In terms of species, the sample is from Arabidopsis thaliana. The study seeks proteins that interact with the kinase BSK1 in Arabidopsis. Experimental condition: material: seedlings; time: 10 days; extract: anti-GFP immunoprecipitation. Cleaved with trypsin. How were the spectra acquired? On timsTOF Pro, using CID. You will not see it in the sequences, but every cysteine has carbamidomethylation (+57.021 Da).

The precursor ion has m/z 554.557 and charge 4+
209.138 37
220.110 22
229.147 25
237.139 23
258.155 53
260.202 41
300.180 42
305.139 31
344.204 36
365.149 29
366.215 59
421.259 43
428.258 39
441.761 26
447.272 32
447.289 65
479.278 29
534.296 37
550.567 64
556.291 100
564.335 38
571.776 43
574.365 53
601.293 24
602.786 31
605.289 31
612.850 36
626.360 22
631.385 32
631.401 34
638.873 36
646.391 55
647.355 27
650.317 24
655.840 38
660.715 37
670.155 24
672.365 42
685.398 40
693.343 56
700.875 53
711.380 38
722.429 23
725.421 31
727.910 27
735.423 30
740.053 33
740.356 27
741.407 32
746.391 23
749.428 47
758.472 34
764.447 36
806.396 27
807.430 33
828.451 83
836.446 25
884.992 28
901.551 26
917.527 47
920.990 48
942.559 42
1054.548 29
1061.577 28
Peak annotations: 260.202 is y2, 574.365 is y6, 735.423 is y13^2, 828.451 is y15^2, 884.992 is y16^2, 237.139 is b2, 447.272 is b4, 631.401 is b6, 626.360 is b11^2, 1061.577 is y10-H2O, 209.138 is a2
Peptide: HVPIIADKYVDKDFGTGVLK
Conf.: 90%
Theoretical neutral mass: 2214.2049 Da; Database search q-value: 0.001; Observed mass: 2214.199 Da